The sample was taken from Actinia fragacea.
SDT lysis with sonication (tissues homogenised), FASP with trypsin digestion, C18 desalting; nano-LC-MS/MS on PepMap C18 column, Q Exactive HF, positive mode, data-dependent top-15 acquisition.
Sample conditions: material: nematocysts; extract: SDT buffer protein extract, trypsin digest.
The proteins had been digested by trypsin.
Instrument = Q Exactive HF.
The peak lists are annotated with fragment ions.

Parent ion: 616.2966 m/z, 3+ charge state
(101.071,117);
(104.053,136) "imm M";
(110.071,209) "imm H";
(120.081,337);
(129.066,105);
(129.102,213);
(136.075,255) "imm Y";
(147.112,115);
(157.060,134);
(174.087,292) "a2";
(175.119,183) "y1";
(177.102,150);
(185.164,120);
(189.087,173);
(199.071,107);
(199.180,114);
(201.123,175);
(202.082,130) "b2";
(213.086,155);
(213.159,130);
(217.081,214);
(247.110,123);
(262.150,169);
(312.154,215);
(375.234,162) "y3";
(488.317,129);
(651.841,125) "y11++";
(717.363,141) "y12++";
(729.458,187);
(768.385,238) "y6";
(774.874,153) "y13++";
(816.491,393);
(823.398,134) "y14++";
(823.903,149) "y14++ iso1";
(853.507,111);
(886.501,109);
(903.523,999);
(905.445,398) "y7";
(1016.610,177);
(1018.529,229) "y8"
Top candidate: NSPDMGNILHTYESLR (confident, 99%)
Calculated mass: 1845.8679 Da
Mass error: +0.0 ppm
Share of listed intensity explained: 37%
Backbone bonds with an ion: 9 of 15
From protein: TOM1-like protein 2 isoform X1 (LOC116306054, A0A6P8IXP1)
Neutral mass: 1845.868 Da
Residues whose order the peaks leave open: N1-S2, G6-I8, T11-E13, S14-L15